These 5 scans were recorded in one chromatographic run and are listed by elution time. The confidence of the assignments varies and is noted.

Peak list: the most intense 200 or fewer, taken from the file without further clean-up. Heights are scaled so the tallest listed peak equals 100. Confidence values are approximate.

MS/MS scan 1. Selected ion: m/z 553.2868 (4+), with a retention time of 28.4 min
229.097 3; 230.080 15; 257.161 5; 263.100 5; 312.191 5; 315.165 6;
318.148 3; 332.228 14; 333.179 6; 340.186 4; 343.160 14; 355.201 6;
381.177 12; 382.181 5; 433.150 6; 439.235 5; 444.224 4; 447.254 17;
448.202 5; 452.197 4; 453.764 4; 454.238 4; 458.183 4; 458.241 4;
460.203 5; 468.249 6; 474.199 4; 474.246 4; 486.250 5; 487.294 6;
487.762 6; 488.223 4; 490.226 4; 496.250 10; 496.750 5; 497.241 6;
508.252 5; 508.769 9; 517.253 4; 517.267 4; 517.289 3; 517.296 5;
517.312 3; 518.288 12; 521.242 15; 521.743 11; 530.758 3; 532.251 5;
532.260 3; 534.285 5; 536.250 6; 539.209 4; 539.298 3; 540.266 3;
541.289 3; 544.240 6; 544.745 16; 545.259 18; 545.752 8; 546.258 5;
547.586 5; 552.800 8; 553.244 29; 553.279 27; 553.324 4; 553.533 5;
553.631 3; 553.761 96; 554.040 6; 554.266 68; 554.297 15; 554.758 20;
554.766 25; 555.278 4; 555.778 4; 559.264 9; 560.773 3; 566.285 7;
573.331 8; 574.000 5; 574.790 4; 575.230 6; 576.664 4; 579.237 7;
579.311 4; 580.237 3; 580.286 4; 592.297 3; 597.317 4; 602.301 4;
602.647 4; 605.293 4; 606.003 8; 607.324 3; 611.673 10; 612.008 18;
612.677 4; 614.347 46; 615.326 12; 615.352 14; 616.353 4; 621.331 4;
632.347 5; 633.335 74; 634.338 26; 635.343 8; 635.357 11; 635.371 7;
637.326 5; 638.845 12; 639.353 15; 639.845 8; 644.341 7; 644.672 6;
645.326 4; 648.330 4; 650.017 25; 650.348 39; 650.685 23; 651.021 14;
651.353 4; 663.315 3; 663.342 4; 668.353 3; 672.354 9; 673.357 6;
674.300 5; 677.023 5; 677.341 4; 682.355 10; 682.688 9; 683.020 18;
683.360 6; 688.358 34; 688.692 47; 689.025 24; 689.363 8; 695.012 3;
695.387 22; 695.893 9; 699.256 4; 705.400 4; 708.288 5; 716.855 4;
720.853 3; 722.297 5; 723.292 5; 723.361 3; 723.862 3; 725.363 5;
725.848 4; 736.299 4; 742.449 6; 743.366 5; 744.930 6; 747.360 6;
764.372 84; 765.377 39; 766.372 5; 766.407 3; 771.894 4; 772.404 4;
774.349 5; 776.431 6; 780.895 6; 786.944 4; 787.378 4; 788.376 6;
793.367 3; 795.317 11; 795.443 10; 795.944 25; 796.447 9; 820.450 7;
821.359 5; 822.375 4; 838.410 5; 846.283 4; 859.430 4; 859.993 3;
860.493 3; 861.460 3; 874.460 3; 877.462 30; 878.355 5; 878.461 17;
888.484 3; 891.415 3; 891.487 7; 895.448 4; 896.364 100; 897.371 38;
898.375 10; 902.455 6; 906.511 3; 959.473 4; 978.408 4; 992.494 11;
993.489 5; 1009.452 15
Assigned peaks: no assignments
Possible peptides: no confident match
Precursor neutral mass: 2209.118 Da

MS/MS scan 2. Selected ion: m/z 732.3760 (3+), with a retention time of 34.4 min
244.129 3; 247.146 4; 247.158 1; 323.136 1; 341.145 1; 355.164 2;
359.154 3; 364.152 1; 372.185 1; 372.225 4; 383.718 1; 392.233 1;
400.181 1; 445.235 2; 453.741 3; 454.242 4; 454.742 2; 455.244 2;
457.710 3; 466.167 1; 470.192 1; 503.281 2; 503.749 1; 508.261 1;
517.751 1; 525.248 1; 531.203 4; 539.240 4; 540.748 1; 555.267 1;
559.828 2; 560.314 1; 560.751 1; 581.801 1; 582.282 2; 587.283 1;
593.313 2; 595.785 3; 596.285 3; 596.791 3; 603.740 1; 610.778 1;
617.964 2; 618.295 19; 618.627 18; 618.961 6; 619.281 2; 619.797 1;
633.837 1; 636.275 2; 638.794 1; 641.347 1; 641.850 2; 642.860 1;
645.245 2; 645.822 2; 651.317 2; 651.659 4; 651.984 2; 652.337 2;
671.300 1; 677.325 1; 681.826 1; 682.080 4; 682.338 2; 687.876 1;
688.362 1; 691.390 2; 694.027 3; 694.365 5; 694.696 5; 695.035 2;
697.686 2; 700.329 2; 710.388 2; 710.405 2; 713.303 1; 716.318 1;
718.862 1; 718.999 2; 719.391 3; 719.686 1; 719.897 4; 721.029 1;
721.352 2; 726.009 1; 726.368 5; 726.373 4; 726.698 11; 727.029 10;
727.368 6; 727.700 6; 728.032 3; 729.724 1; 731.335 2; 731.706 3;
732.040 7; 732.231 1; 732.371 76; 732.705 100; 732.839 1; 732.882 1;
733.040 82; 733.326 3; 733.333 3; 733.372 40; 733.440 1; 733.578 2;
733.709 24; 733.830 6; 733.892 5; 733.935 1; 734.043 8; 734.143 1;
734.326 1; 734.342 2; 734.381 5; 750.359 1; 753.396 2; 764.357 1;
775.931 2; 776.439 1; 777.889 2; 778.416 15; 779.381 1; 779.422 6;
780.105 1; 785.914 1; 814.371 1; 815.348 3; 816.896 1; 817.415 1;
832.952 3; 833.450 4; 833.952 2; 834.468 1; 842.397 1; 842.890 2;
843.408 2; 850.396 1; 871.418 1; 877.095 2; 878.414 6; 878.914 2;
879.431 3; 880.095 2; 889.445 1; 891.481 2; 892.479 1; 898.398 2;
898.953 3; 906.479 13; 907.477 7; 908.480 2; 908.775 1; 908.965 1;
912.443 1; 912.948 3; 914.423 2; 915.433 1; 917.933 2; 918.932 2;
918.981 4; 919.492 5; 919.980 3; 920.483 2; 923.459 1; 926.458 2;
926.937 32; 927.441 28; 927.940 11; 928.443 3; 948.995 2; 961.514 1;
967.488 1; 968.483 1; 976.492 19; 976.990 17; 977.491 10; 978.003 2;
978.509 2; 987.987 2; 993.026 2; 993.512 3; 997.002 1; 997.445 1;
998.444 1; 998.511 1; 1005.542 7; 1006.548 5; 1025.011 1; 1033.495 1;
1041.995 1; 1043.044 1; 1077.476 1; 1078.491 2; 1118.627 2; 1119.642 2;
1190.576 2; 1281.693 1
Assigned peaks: no assignments
Possible peptides: not identified
Precursor neutral mass: 2194.106 Da

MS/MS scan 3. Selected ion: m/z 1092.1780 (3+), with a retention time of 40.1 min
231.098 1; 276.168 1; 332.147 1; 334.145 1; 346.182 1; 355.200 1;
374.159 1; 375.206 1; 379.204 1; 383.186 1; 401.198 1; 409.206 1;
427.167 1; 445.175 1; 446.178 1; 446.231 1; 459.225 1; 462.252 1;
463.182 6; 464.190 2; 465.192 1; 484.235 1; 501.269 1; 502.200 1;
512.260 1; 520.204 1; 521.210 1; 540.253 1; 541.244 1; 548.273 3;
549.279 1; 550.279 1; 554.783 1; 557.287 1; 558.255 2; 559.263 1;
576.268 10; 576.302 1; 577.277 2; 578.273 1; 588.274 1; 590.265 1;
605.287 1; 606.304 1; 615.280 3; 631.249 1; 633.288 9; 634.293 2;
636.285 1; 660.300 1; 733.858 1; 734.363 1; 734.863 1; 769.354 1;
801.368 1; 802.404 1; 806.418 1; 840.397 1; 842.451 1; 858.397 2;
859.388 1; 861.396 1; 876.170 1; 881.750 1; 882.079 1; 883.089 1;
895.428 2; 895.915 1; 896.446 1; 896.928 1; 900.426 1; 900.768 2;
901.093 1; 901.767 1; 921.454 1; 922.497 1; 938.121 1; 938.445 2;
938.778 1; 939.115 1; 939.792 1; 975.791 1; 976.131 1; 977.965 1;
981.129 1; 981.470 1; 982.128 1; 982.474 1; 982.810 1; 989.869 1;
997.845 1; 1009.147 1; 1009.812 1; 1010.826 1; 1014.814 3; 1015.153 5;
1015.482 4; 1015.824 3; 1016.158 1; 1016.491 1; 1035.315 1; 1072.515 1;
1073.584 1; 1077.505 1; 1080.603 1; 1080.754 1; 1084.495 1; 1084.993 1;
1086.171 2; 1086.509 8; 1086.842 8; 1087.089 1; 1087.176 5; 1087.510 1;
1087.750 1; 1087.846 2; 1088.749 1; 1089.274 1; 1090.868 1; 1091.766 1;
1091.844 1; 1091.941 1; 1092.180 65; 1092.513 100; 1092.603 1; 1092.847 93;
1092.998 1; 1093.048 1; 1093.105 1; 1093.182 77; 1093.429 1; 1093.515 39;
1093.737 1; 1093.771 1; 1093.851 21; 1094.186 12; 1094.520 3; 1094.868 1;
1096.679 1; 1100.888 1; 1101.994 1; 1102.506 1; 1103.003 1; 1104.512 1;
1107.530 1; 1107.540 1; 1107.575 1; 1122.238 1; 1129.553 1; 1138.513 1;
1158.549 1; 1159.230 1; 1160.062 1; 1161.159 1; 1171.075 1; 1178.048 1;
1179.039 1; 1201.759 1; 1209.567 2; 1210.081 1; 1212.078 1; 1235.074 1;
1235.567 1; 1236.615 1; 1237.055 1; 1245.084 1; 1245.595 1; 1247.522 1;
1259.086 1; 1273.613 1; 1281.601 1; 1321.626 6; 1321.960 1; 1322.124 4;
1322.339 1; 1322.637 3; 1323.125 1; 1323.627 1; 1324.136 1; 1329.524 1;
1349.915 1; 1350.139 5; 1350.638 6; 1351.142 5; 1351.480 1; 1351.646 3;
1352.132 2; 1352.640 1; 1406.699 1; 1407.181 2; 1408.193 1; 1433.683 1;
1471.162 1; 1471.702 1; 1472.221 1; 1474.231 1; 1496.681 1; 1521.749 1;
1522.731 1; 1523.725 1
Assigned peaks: no assignments
Possible peptides: no confident match
Precursor neutral mass: 3273.512 Da
Several fragments fit a peptide of similar m/z: TMTEIGPGATIYSYGEHPYVWNGTASTLTR [z=3] - y2 276.17, b3 334.15, b4 463.18, b5 576.27, b6 633.29, b9 858.40, b13 1322.64

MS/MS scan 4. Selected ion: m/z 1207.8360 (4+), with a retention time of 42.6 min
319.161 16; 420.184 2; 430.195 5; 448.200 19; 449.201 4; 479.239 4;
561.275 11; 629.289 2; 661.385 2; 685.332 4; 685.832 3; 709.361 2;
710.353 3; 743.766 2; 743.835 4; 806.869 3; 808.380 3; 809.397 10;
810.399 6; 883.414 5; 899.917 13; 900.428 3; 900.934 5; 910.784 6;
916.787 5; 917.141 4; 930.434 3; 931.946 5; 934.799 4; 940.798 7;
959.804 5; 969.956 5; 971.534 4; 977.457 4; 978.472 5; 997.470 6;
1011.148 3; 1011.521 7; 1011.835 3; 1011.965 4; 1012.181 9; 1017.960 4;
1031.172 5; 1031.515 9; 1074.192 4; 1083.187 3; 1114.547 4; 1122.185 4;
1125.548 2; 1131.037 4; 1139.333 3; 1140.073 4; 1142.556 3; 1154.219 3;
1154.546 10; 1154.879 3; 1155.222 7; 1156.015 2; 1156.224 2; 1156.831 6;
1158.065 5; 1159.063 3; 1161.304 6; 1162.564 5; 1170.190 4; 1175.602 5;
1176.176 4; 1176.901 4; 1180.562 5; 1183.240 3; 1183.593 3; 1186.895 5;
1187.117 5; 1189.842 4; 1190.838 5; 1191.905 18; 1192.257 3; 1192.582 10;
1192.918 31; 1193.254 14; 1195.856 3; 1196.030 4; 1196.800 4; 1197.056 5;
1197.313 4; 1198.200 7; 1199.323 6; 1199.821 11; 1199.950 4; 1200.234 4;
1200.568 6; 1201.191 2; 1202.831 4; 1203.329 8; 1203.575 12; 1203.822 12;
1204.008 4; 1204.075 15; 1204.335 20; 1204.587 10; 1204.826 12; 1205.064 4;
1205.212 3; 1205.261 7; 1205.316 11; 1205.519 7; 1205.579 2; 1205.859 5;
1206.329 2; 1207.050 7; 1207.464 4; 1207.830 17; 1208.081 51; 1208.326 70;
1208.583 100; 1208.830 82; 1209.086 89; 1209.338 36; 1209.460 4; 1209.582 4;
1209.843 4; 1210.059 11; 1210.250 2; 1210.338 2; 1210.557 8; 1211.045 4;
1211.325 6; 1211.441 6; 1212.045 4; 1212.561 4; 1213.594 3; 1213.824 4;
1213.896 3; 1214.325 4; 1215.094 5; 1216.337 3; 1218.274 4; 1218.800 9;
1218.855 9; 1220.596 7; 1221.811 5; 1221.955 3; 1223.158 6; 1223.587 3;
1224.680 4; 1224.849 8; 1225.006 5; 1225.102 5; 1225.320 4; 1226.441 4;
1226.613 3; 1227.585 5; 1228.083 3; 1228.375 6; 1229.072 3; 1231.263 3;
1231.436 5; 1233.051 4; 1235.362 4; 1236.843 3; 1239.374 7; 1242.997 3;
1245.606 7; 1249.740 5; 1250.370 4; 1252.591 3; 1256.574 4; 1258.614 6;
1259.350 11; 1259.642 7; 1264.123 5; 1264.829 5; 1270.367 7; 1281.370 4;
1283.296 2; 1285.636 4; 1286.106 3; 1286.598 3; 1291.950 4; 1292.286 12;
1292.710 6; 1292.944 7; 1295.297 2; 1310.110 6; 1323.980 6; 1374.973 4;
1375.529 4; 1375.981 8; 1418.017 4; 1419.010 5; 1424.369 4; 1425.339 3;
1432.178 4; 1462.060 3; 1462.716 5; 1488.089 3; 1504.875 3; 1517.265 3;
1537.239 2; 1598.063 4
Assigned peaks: no assignments
Possible peptides: no reliable match
Precursor neutral mass: 4827.315 Da

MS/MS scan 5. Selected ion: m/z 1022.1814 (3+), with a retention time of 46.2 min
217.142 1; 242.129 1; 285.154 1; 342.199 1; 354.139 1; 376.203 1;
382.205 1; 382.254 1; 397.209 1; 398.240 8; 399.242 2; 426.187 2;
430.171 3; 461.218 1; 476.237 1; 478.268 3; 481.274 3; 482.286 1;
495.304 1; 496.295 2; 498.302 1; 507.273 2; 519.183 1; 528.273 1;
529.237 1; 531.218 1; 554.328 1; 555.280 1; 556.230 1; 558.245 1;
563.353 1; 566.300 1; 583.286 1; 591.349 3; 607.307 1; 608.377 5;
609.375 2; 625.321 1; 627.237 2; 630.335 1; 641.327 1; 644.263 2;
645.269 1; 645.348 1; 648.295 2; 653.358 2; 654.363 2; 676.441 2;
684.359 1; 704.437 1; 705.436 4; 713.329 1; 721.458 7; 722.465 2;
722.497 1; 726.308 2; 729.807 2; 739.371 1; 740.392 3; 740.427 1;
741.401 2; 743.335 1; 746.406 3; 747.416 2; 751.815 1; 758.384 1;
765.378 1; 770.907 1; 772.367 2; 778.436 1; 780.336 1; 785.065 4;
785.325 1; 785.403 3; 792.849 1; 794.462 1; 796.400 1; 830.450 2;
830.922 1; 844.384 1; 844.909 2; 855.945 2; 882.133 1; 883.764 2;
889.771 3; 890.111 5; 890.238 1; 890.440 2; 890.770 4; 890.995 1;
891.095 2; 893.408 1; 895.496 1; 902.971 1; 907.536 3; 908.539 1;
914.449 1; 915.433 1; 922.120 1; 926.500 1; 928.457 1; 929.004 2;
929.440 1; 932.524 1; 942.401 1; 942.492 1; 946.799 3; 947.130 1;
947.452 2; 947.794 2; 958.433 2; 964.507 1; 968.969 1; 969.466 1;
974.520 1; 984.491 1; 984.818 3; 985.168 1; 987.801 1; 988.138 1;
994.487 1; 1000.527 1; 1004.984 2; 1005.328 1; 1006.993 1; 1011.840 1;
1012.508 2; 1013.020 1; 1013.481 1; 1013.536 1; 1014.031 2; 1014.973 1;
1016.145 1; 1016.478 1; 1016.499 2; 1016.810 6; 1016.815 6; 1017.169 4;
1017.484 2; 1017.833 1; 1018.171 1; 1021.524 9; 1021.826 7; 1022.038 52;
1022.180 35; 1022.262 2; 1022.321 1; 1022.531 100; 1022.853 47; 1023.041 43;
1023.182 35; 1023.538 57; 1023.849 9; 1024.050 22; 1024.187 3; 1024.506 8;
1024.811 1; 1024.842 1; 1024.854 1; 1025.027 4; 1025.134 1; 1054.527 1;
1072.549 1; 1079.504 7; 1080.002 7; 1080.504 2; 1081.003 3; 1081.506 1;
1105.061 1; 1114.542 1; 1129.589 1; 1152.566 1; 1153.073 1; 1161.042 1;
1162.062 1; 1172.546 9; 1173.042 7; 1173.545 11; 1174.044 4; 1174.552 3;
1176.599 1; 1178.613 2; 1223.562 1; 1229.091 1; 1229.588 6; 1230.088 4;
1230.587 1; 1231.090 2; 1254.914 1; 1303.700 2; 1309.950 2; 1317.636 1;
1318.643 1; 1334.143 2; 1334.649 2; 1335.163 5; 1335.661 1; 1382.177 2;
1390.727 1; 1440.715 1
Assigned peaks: no assignments
Possible peptides: unknown
Precursor neutral mass: 3063.522 Da

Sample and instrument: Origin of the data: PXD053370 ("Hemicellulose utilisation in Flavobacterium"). The biological source of the sample is Flavobacterium sp. F52. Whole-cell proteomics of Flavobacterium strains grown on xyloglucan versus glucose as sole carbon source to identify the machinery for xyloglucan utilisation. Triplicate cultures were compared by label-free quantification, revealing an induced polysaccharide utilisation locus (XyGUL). Cultures harvested at mid-late growth, lysed by boiling in LDS buffer, single SDS-PAGE gel band excised, reduced/alkylated, trypsin digested; nanoLC-ESI-MS/MS on Orbitrap Fusion, 60 min gradient, 25 cm column; MaxQuant LFQ. Conditions of this sample: strain: DSM2064 (UW101); material: whole cells; medium: minimal A medium with glucose. Protease for the digest: trypsin. Instrument used: Orbitrap Fusion.